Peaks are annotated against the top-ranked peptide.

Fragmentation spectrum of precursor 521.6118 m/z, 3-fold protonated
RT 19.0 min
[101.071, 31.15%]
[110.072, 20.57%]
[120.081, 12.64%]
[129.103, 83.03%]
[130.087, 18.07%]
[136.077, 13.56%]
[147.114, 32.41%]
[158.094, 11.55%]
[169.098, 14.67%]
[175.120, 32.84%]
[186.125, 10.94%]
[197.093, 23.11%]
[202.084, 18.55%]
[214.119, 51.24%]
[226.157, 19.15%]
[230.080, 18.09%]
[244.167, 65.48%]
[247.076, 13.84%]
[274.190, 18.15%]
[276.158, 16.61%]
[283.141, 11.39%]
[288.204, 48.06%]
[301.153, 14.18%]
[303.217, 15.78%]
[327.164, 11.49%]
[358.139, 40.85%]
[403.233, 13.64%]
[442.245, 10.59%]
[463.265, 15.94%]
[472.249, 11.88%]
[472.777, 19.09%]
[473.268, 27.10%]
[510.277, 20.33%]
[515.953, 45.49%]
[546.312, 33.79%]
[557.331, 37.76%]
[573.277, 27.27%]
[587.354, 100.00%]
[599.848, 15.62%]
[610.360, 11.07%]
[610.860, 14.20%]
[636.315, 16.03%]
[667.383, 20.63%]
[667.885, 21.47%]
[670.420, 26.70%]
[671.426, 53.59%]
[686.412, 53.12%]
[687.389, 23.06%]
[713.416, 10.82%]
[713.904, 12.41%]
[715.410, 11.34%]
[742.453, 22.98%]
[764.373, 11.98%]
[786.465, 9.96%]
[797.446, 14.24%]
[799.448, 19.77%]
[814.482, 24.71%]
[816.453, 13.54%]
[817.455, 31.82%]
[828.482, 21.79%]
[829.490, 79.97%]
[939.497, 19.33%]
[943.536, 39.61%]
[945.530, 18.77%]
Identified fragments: y1 at 175.120, y2 at 303.217, y5 at 636.315, y6 at 764.373, b4 at 442.245, b5 at 573.277, b7 at 799.448, y1-NH3 at 158.094, imm Q at 101.071
Top hit: RVGEMIIQSMDKR
Match probability: 90%
Modifications: none
Molecular formula: C64H115N21O20S2
Monoisotopic mass: 1561.8069 Da
Mass error: +4.3 ppm
Bond coverage: 6 of 12
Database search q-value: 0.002
From protein: Capsular polysaccharide biosynthesis protein CapD (DEACI_0264, A0A8S0W1N8)
Residues: 421-433
Protein's organism: Acididesulfobacillus acetoxydans
Neutral mass: 1561.814 Da

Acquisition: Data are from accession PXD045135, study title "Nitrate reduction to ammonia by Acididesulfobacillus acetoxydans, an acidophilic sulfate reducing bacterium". Source species: Acididesulfobacillus acetoxydans. Sample conditions: strain: DSM 29876; material: cells; medium: anoxic basal medium with glycerol and yeast extract; time: mid-exponential phase; treatment: nitrate as electron acceptor (20 mM nitrate). The peptides result from digestion with trypsin. The instrument in this experiment was Orbitrap Exploris 480; ions were fragmented by HCD.